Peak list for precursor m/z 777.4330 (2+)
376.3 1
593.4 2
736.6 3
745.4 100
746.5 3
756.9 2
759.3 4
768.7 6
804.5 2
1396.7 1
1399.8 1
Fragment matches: no assignments
Top hit: no peptide assigned

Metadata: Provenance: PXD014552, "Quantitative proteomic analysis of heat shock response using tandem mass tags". The origin of the sample is Saccharomyces cerevisiae. The sample: run type: fraction series; method: TMT 2-plex, multinotch SPS-MS3, Orbitrap Fusion; fraction: fraction 19. Fragment m/z values are accurate only to about 0.5.